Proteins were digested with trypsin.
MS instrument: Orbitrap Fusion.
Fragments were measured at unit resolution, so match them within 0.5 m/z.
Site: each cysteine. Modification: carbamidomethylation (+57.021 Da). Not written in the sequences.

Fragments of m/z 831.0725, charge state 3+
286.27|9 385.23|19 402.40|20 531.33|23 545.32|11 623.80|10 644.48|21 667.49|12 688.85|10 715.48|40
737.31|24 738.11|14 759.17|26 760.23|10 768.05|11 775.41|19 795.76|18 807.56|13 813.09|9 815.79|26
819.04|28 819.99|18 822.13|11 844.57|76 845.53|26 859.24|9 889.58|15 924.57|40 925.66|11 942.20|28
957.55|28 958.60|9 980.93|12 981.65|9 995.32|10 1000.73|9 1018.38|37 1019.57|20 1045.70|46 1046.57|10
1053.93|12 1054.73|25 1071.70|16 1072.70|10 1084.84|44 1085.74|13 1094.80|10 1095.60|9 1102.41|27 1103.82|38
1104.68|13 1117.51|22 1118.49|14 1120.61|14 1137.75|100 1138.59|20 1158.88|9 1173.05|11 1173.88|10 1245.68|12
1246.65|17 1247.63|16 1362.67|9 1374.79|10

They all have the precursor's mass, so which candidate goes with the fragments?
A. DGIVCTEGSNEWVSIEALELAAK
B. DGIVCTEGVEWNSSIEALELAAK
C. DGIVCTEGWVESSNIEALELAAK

Answer: C, DGIVCTEGWVESSNIEALELAAK.

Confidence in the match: 99%
Peak annotations: 286.27 [b3], 385.23 [b4], 402.40 [y4], 531.33 [y5], 545.32 [b5], 623.80 [b11²⁺ or y12²⁺], 644.48 [y6], 667.49 [b12²⁺], 715.48 [y7], 737.31 [y14²⁺], 768.05 [b14²⁺], 775.41 [b7], 844.57 [y8], 845.53 [y8+i], 859.24 [y16²⁺], 924.57 [b17²⁺], 957.55 [y9], 958.60 [y9+i], 980.93 [b18²⁺], 1018.38 [b9], 1019.57 [b9+i], 1045.70 [b19²⁺], 1053.93 [y19²⁺], 1071.70 [y10], 1072.70 [y10+i], 1103.82 [y20²⁺], 1117.51 [b10], 1118.49 [b10+i], 1137.75 [b21²⁺], 1173.05 [b22²⁺], 1245.68 [y12], 1246.65 [b11], 1247.63 [b11+i], 1374.79 [y13]